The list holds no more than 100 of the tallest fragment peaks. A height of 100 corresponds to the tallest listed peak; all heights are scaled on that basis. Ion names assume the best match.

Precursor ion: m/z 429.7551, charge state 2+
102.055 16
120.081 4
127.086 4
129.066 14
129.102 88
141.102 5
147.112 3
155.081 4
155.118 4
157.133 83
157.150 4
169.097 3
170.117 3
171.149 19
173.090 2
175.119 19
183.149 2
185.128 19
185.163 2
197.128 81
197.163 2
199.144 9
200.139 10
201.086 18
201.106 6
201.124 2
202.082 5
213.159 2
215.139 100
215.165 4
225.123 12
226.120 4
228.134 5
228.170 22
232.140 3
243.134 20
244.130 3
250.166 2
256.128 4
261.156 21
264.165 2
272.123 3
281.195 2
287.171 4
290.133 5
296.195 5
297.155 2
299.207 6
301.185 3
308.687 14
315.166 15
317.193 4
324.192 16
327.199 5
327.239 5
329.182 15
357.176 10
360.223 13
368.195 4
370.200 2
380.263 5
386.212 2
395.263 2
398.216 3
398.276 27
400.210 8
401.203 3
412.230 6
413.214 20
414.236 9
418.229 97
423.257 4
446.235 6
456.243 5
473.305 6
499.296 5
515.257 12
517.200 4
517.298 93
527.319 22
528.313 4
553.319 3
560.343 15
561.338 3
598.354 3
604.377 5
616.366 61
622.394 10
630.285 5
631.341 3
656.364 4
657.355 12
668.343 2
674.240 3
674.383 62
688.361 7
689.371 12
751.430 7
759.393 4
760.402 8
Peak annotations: 147.112 [y(1) +K] | 261.156 [y(2) +N] | 360.223 [y(3) +V] | 473.305 [y(4) +L] | 560.343 [y(5) +S] | 674.383 [y(6) +N] | 185.128 [b(2) +AI] | 598.354 [b(6)] | 129.102 [y(1)-H2O] | 244.130 [y(2)-NH3] | 656.364 [y(6)-H2O] | 657.355 [y(6)-NH3] | 329.182 [y(6)-NH3++] | 368.195 [b(4)-H2O] | 157.133 [a(2)] | 297.155 [internal INS-H2O] | 315.166 [internal INS] | 414.236 [internal NSLV]
Proposed peptide: AINSLVNK
Est. probability: 0.95
Could also be: none close
Calculated mass: 857.4971 Da
Error: -1.7 ppm
Intensity explained: 28%
Measured neutral mass: 857.496 Da

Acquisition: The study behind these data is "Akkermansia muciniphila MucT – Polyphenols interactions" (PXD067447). This sample is of Akkermansia muciniphila ATCC BAA-835 origin. Experimental condition: strain: MucT (ATCC BAA-835); material: cells; medium: basal medium; treatment: vehicle control; time: 12 h. Digestion was done with trypsin. For these measurements the instrument was Orbitrap Exploris 480 and fragmentation was done by HCD.